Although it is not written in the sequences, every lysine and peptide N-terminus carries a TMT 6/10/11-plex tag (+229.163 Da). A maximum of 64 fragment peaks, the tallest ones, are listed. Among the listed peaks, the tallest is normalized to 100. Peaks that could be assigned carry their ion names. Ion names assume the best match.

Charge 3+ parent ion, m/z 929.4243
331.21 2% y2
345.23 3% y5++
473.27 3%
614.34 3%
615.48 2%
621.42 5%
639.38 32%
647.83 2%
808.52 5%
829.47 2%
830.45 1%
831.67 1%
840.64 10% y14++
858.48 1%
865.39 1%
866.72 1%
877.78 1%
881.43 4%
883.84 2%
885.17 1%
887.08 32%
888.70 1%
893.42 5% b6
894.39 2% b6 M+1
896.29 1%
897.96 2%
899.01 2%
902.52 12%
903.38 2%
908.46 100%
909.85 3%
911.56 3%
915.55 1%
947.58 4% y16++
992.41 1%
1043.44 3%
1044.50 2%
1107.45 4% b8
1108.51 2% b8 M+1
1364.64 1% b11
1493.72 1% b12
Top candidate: SM(+15.99)SQVDVDSGIENM(+15.99)EVDENDRR (good)
PTMs: oxidation on M2 and oxidation on M14 | Formula: C106[13C]4H181N32[15N]O47S2 | Calculated mass: 2785.2334 Da | Intensity explained: 13% | Protein: Ubiquitin conjugation factor E4 B (UBE4B, O95155) | Organism: Homo sapiens | Precursor neutral mass: 2785.251 Da

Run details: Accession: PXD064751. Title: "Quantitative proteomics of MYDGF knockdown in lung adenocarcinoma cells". Organism: Homo sapiens. The study examines which biological processes MYDGF regulates in lung cells, following its identification as a candidate regulator in EGFR wild-type lung adenocarcinoma. Cells from a normal lung fibroblast line, an EGFR wild-type and an EGFR-mutant adenocarcinoma line were treated with control or MYDGF siRNA and compared by TMT 6-plex proteomics. All six runs are strong cation exchange fractions of one pooled TMT mix. The protein sample was treated with trypsin for digestion. For these measurements the instrument was Orbitrap Fusion Lumos and fragmentation was done by CID. Fragment masses are of low resolution, good to about 0.5 m/z.